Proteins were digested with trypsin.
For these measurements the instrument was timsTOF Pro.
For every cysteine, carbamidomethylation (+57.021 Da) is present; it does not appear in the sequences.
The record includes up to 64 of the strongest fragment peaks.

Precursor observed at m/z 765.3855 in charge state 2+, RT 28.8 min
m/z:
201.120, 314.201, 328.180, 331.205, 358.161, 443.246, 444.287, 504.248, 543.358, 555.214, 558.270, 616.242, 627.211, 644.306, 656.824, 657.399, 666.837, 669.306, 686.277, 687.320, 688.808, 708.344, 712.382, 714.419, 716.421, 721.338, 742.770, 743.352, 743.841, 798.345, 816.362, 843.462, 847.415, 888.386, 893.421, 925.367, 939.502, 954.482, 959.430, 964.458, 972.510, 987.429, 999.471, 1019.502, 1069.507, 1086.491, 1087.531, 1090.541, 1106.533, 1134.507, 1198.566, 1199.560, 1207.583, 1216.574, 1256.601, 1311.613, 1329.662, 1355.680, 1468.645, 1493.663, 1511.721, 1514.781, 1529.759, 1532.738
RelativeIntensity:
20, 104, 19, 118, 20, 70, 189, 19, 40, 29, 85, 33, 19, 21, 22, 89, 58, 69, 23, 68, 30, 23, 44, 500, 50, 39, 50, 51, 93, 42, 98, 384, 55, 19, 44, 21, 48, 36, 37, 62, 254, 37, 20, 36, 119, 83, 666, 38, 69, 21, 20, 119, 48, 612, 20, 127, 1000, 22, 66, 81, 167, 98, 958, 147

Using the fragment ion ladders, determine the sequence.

In neutral form, the 2+ precursor at m/z 765.3855 has a mass of 1528.756 Da.

y series, reading in from the C-terminus, initial value water plus a proton (19.018):
y? 331.205: +312.187 = tentatively R + R
y? 444.287: +113.082 = L/I
y? 543.358: +99.071 = V
y? 657.399: +114.041 = N
y? 714.419: +57.020 = G
y? 843.462: +129.043 = E
y? 972.510: +129.048 = E
y? 1087.531: +115.021 = D
y? 1216.574: +129.043 = E
y? 1329.662: +113.088 = L/I
Last y ion to MH+: 200.10 = a gap (could be L/I + S, or T + V, in either order)

With a proton (1.007) as the starting point, the b ladder from the N-terminus reads:
b2 201.120: +200.113 = a gap (could be L/I + S, or T + V, in either order)
b3 314.201: +113.081 = L/I
b4 443.246: +129.045 = E
b5 558.270: +115.024 = D
b6 687.320: +129.050 = E
b7 816.362: +129.042 = E
b9 987.429: +171.067 = a gap (could be G + N, in either order)
b10 1086.491: +99.062 = V
b11 1199.560: +113.069 = L/I
b12 1256.601: +57.041 = G
b13 1355.680: +99.079 = V
End of the b ladder to MH+ - H2O: 156.07 = R

Putting the steps together: <200.113>LEDEEGNVLGVR. This is not a full sequence. I and L are not distinguished.

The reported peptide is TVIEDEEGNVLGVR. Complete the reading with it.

200.113 = TV (calculated 200.116)
The whole peptide comes to 1528.773 Da, against 1528.756 measured.

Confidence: 99%
Fragment matches: 201.120 -> b2; 314.201 -> b3; 331.205 -> y3; 358.161 -> int(IED); 443.246 -> b4; 444.287 -> y4; 543.358 -> y5; 558.270 -> b5; 656.824 -> y12-NH3²⁺; 657.399 -> y6; 669.306 -> b6-H2O; 687.320 -> b6; 714.419 -> y7; 798.345 -> b7-H2O; 816.362 -> b7; 843.462 -> y8; 954.482 -> y9-H2O; 959.430 -> a9; 972.510 -> y9; 987.429 -> b9; 1069.507 -> y10-H2O; 1086.491 -> b10; 1087.531 -> y10; 1198.566 -> y11-H2O; 1199.560 -> b11; 1216.574 -> y11; 1256.601 -> b12; 1329.662 -> y12; 1355.680 -> b13